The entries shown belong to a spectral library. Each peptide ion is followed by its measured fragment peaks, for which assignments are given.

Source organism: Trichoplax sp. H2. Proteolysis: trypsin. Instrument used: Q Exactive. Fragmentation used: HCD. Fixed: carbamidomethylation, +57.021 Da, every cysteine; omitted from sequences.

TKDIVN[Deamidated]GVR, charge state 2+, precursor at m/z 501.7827
- m/z 70.066, intensità 9
- m/z 72.081, intensità 22 <imm(V)>
- m/z 74.061, intensità 8 <a1>
- m/z 84.045, intensità 10
- m/z 84.081, intensità 32 <imm(K-NH3)>
- m/z 86.097, intensità 19 <imm(L/I)>
- m/z 96.756, intensità 5
- m/z 102.055, intensità 2
- m/z 110.071, intensità 15
- m/z 129.102, intensità 100
- m/z 130.086, intensità 10
- m/z 136.076, intensità 26
- m/z 147.113, intensità 10
- m/z 175.119, intensità 11 <y1>
- m/z 177.102, intensità 2
- m/z 185.128, intensità 2
- m/z 186.123, intensità 2
- m/z 201.123, intensità 2
- m/z 212.139, intensità 5 <b2-H2O>
- m/z 216.097, intensità 2
- m/z 226.118, intensità 4
- m/z 230.149, intensità 17 <b2>
- m/z 249.160, intensità 15
- m/z 258.145, intensità 5
- m/z 267.108, intensità 4
- m/z 276.155, intensità 4
- m/z 331.208, intensità 18 <y3>
- m/z 345.175, intensità 8 <b3>
- m/z 363.692, intensità 16
- m/z 385.207, intensità 2 <internal IVN[Deamidated]G>
- m/z 446.234, intensità 16 <y4>
- m/z 458.260, intensità 2 <b4>
- m/z 460.273, intensità 2
- m/z 545.304, intensità 18 <y5>
- m/z 588.337, intensità 3
- m/z 589.321, intensità 4
- m/z 658.386, intensità 10 <y6>
- m/z 659.379, intensità 3
- m/z 726.376, intensità 9
- m/z 773.414, intensità 32 <y7>
Match probability: 0.99

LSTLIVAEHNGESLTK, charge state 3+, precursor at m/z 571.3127
- m/z 118.086, intensità 8
- m/z 120.080, intensità 21
- m/z 129.102, intensità 39 <y1-H2O>
- m/z 130.086, intensità 9 <y1-NH3>
- m/z 136.075, intensità 40
- m/z 142.122, intensità 10
- m/z 147.112, intensità 28 <y1>
- m/z 155.117, intensità 16
- m/z 169.133, intensità 17
- m/z 173.128, intensità 37 <a2>
- m/z 183.112, intensità 9 <b2-H2O>
- m/z 185.164, intensità 8
- m/z 187.144, intensità 57
- m/z 197.128, intensità 34
- m/z 199.180, intensità 33
- m/z 201.123, intensità 28 <b2>
- m/z 215.139, intensità 100
- m/z 227.175, intensità 20
- m/z 231.113, intensità 10
- m/z 233.128, intensità 26
- m/z 244.164, intensità 25
- m/z 248.159, intensità 9 <y2>
- m/z 249.122, intensità 35
- m/z 261.122, intensità 9
- m/z 266.149, intensità 16
- m/z 284.160, intensità 39 <b3-H2O>
- m/z 310.214, intensità 8 <internal TLI-H2O>
- m/z 326.171, intensità 9
- m/z 328.223, intensità 8 <internal TLI>
- m/z 432.714, intensità 42
- m/z 543.263, intensità 17 <y10²⁺>
- m/z 592.800, intensità 37 <y11²⁺>
- m/z 604.302, intensità 17
- m/z 649.337, intensità 39 <y12²⁺>
- m/z 748.384, intensità 10 <y7>
- m/z 767.364, intensità 21
- m/z 864.419, intensità 24
- m/z 885.447, intensità 8 <y8>
- m/z 927.444, intensità 22
- m/z 1085.514, intensità 9 <y10>
Match probability: 0.99